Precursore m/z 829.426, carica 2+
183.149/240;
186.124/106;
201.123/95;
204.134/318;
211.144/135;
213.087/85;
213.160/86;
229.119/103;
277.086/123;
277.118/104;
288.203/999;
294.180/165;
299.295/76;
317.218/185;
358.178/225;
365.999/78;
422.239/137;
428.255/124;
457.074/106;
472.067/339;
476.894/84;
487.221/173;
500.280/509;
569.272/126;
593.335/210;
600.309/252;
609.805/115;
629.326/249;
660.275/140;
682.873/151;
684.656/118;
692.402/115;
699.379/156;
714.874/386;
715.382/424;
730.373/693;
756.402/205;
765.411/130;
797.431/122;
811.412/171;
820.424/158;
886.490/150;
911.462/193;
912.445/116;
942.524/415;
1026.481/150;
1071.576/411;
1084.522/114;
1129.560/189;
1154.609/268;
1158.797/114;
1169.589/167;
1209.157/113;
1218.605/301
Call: AGTPLM(ox)EIVTEPDIR
Conf.: 75%
Lower-ranked matches: AGTPLM(ox)EIVTEPDLR (25%)
Fragment ions for the leading candidate:
183.149  internal PL-CO
201.123  internal VT
211.144  internal PL
213.087  internal PD
213.160  internal IV
229.119  internal DI
277.086  internal M(ox)E
288.203  y_2
358.178  internal PLM(ox)
422.239  b_5-H2O
487.221  internal PLM(ox)E
500.280  y_4
569.272  b_6-H2O
600.309  internal PLM(ox)EI
609.805  y_10 2+
629.326  y_5
682.873  y_12-CH4SO 2+
699.379  internal PLM(ox)EIV
714.874  y_12 2+
715.382  y_12 2+ iso1
730.373  y_6
765.411  b_8-CH4SO
797.431  parent-CH4SO 2+
820.424  parent-H2O 2+
942.524  y_8
1071.576  y_9
1154.609  y_10-CH4SO
1218.605  y_10

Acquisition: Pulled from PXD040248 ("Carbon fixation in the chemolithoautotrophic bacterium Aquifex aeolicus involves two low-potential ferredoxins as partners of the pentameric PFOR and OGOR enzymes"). Sample source (organism): Aquifex aeolicus. Conditions of this sample: strain: VF5; material: cells; medium: SME mineral medium with H2/CO2 and thiosulfate; time: late exponential phase; extract: soluble fraction. The digest was prepared with trypsin. Instrument: Q Exactive, HCD.